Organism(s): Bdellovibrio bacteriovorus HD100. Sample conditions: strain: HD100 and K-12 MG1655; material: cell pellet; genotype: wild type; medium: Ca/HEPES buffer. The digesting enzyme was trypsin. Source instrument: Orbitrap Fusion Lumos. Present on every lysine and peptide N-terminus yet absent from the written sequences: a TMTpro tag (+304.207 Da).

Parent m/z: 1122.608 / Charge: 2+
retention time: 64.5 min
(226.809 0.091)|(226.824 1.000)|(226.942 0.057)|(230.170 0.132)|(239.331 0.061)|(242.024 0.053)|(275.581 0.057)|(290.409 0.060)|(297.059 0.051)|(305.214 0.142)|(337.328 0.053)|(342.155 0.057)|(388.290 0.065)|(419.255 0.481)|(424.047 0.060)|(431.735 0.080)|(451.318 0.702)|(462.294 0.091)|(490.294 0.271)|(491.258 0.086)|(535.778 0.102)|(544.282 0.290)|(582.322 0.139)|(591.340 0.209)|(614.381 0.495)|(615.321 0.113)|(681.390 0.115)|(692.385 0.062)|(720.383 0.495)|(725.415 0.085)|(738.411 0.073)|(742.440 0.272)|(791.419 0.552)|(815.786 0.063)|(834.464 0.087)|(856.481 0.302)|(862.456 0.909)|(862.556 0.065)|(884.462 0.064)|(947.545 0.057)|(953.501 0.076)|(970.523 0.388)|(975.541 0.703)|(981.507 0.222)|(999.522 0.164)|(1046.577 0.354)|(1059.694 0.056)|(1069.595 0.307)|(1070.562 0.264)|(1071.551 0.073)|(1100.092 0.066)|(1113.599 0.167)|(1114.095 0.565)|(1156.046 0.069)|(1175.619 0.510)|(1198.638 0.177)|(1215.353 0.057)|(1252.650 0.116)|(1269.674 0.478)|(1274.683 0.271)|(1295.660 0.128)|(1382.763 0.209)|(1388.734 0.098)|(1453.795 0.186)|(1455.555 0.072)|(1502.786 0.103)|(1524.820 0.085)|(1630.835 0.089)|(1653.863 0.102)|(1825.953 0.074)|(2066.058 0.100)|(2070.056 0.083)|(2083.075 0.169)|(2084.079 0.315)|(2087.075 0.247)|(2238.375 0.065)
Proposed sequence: NATEAALAEVNNQYK (very strong)
Modifications: only the fixed ones
Cleavages seen: 14 of 14
Protein: Probable lipoprotein (lemA, Q6MNN7)
Species: Bdellovibrio bacteriovorus
Fragment annotation: whole tag at 305.214, b1 at 419.255, y1 at 451.318, a2 at 462.294, b2 at 490.294, b3 at 591.340, y2 at 614.381, a4 at 692.385, b4 at 720.383, y3-NH3 at 725.415, y3 at 742.440, b5 at 791.419, a6 at 834.464, y4 at 856.481, b6 at 862.456, a7 at 947.545, y5-NH3 at 953.501, y5 at 970.523, b7 at 975.541, b8 at 1046.577, y6 at 1069.595, parent-H2O++ at 1113.599, parent-NH3++ at 1114.095, b9 at 1175.619, y7 at 1198.638, y8-NH3 at 1252.650, y8 at 1269.674, b10 at 1274.683, y9 at 1382.763, b11 at 1388.734, y10 at 1453.795, b12 at 1502.786, y11 at 1524.820, b13 at 1630.835, y12 at 1653.863, y14 at 1825.953